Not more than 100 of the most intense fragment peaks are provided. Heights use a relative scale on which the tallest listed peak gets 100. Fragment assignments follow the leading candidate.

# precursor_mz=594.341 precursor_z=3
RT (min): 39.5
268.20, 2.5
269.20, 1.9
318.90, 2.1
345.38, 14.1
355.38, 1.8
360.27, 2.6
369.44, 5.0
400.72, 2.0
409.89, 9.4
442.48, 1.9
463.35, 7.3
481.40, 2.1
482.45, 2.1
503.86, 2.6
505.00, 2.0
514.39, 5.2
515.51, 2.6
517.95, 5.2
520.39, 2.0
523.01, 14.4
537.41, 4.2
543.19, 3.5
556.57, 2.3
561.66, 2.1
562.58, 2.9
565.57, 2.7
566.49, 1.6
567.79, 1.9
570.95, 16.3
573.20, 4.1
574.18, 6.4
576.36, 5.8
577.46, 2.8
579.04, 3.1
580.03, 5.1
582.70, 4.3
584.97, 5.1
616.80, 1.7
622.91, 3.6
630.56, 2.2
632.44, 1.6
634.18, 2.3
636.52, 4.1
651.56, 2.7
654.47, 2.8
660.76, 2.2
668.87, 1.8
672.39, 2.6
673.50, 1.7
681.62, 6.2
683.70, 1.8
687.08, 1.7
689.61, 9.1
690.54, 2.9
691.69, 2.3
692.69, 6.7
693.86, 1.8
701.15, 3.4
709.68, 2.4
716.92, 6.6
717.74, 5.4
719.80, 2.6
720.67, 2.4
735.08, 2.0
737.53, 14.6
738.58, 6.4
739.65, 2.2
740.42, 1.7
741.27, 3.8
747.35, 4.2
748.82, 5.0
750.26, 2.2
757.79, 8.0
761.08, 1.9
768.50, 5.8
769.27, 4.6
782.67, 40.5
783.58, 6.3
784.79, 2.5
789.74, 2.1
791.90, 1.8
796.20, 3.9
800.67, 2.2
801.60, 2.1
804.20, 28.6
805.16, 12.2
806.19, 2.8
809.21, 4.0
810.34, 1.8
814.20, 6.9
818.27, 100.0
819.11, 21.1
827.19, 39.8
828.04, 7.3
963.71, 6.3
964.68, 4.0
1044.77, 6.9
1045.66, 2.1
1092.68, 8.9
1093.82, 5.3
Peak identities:
y5 576.36
y6 +L 689.61
y6++ 345.38
y9 +PEE 1044.77
y9++ 523.01
b3 +(+26.02)-AGL 268.20
b5 +IR 537.41
b6 +V 636.52
b7 +T 737.53
b9 +PE 963.71
b10 +E 1092.68
b14++ 782.67
b15++ +A 818.27
y7++ or y11-H2O+++ 409.89
y5 isotope 577.46
y6 isotope 690.54
b7 isotope 738.58
b9 isotope 964.68
y9 isotope 1045.66
b10 isotope 1093.82
Assignment: (+26.02)-AGLIRVTPEELRAMAK - highly likely
Monoisotopic mass: 1780.0029 Da
Protein match: Protein YukE (yukE, C0SP85)
Position in protein: 2-17
Observed mass: 1780.001 Da

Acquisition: In terms of species, the sample is from Bacillus subtilis subsp. subtilis str. 168. Sample details: strain: 168 trp+; material: cells (intracellular proteins); extract: Lys-C digest; method: LTQ Orbitrap Elite, CID. Frag. method: CID. Fragments were measured at unit resolution, so match them within 0.5 m/z.